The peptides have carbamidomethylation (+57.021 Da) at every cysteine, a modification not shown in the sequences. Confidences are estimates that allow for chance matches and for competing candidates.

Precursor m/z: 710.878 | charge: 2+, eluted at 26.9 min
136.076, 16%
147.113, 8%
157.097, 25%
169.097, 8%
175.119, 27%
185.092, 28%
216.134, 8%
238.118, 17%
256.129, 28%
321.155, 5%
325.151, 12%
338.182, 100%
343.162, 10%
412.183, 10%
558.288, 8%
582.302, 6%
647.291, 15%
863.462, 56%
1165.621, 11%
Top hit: SPASSKPISIDYR
Match confidence: 0.99
Theoretical neutral mass: 1419.7358 Da | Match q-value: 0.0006 | From protein: Fibronectin (FN1, Q28377) | Observed mass: 1419.741 Da | Specificity: one end was not made by the enzyme
What each peak is:
- Imm-Y, 136.076
- a2, 157.097
- internal-PA, 169.097
- y1, 175.119
- b2, 185.092
- internal-SK, 216.134
- b3-H2O, 238.118
- b3, 256.129
- y2-NH3, 321.155
- b4-H2O, 325.151
- y2, 338.182
- b4, 343.162
- b5-H2O, 412.183
- b6, 558.288
- y7, 863.462
- y10, 1165.621

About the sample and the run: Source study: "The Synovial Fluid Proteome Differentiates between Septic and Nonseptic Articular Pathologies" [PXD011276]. Biological source: Equus caballus. Conditions of this sample: material: synovial fluid; health: osteoarthritis; extract: ProteoMiner low-abundance protein enrichment, on-bead tryptic digest. The sample was digested using trypsin. Instrument: Q Exactive.